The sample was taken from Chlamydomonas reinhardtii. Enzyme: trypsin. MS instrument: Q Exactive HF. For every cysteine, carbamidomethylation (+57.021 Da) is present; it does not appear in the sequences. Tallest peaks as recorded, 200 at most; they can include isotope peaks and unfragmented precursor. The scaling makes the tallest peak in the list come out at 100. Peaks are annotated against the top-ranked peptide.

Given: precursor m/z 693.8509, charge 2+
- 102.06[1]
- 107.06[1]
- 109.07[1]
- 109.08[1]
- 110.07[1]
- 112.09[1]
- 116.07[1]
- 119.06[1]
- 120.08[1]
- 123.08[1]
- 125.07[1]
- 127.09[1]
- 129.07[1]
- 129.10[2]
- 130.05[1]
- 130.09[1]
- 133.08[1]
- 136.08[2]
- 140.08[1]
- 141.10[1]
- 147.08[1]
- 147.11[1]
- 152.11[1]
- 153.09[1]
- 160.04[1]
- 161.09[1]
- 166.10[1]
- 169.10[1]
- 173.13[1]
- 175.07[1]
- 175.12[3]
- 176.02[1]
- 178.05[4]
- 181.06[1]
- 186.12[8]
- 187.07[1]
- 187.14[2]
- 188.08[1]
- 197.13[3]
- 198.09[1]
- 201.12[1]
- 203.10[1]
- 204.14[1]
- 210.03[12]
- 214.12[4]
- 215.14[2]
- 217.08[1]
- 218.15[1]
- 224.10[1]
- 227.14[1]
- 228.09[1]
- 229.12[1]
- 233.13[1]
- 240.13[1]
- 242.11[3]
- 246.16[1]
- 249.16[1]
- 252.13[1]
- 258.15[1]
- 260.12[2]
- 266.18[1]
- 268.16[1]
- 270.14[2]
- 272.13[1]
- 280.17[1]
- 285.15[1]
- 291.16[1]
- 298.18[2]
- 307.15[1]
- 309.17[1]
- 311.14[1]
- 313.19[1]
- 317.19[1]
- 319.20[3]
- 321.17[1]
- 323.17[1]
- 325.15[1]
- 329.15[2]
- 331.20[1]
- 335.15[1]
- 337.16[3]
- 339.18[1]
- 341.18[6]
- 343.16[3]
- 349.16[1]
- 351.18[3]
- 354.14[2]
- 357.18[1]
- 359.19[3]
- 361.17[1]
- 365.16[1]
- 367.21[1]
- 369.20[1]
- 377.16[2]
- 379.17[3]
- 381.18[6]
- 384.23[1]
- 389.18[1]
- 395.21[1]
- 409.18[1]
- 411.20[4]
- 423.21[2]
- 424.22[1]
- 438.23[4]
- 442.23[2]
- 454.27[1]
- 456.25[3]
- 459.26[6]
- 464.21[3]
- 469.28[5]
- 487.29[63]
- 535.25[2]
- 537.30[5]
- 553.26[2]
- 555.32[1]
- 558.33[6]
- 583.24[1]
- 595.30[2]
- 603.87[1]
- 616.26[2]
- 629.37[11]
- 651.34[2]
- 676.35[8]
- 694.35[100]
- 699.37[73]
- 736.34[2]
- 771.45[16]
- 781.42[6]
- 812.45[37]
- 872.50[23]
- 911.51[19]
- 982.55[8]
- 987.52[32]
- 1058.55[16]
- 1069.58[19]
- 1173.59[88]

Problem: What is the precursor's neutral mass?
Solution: Subtract 1.00728 from the m/z and multiply the result by 2: 1385.687 Da.

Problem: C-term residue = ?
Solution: Arginine (R)

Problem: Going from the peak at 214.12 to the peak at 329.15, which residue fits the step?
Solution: Difference 115.03, in line with aspartate (D) (residue mass 115.03).

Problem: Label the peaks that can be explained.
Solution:
imm R-NH3	112.09
y1+	175.12
a2+	186.12
b2+	214.12
y2+	246.16
int AAAA	285.15
b3-H2O+	311.14
int AAAV	313.19
y3+	317.19
b3+	329.15
y5-NH3+	442.23
y5+	459.26
y6+	558.33
b6+	616.26
y7+	629.37
y9+	771.45
y10+	872.50
y11+	987.52
y12+	1058.55
y13+	1173.59

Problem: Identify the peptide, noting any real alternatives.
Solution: NVDADTAAAVAAAAR 99%
Another precursor seems to contribute: LTTSAVLPDPATAK/2 at m/z 692.89, with y1+ 147.11, b2+ 215.14, y2+ 218.15, y3+ 319.20, y5+ 487.29, y7+ 699.37, y8+ 812.45, y11+ 1069.58